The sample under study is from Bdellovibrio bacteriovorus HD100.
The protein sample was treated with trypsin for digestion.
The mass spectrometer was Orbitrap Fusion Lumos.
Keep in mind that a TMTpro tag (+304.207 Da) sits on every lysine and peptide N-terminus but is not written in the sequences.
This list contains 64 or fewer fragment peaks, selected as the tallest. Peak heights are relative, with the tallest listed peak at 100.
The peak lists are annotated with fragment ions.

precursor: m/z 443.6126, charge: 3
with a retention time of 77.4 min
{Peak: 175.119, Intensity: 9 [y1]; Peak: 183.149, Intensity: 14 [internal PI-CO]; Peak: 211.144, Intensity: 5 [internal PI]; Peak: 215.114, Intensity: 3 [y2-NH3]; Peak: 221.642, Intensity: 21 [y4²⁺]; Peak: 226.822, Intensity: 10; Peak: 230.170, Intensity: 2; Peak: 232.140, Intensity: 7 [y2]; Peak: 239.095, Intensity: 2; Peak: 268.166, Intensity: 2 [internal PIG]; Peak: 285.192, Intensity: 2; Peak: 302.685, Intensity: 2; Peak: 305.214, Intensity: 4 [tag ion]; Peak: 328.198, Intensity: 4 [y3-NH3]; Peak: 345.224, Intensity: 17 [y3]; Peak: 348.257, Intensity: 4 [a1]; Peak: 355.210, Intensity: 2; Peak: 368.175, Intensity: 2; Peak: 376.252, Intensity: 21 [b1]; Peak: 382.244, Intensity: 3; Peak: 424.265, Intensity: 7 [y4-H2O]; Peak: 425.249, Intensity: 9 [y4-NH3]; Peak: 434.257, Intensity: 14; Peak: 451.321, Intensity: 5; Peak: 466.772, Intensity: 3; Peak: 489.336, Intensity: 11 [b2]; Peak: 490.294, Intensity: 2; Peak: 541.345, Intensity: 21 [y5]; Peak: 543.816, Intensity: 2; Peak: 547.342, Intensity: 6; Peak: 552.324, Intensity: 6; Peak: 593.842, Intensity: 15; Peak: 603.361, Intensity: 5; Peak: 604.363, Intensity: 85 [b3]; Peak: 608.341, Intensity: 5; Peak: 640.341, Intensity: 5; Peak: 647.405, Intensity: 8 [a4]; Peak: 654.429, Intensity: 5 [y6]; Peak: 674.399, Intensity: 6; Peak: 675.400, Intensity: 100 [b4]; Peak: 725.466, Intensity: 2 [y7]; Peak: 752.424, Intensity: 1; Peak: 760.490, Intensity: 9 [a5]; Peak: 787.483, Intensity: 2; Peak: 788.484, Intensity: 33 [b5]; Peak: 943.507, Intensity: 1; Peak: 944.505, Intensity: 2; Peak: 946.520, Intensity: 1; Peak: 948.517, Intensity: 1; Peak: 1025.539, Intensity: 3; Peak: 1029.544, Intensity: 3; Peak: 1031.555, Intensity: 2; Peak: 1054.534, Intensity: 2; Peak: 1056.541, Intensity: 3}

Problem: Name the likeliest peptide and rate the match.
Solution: AIDALVPIGR
Chance of being right: 0.99

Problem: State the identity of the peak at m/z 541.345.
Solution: mz=541.345; ion=y5; description=the last 5 residues (VPIGR), charge 1+